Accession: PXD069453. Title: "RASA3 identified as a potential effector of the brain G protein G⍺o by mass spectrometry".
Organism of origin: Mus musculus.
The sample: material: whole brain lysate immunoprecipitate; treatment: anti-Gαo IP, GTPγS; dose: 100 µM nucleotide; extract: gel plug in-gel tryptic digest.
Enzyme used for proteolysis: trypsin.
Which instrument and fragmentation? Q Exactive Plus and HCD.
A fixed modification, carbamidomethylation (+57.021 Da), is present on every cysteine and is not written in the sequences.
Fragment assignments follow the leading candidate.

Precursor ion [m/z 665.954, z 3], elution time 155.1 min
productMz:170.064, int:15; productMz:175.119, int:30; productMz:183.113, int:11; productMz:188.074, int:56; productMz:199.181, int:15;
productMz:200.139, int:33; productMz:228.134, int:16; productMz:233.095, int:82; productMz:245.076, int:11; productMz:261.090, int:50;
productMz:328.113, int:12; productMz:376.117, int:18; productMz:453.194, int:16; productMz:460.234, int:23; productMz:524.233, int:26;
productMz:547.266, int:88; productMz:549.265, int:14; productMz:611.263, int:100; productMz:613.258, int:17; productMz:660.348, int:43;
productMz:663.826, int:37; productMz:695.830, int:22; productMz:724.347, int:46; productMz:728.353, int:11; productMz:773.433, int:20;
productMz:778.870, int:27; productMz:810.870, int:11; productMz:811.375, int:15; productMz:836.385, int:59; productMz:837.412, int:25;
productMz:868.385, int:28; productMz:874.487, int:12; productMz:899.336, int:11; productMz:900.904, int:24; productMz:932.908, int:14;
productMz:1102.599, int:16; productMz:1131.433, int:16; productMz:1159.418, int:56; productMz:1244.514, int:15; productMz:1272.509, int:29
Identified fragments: 611.263 y(5), 547.266 y(5)-CH4SO, 233.095 a(2), 836.385 y(15)-CH4SO^2, 1159.418 b(10), 261.090 b(2), 724.347 y(6), 660.348 y(6)-CH4SO, 663.826 y(12)-CH4SO^2, 175.119 y(1), 1272.509 b(11), 868.385 y(15)^2, 778.870 y(14)-CH4SO^2, 524.233 y(4), 900.904 y(16)-CH4SO^2, 460.234 y(4)-CH4SO, 695.830 y(12)^2, 773.433 y(7)-CH4SO, 376.117 b(3), 453.194 y(3), 1131.433 a(10), 811.375 y(14)^2 13C, 1244.514 a(11), 932.908 y(16)^2, 245.076 int. ED, 810.870 y(14)^2
Candidates, best first:
1) MEDTEPFSAELLSAMM(ox)R, carrying a sodium ion in place of a proton (+21.982 Da) at an undetermined site | 0.50
2) MEDTEPFSAELLSAM(ox)MR plus a sodium ion in place of a proton (+21.982 Da), site not determined | 0.40
Same sequence; the site is what is uncertain.
From protein: Guanine nucleotide-binding protein G(o) subunit alpha (Gnao1, P18872); Species: Mus musculus; Observed mass: 1994.840 Da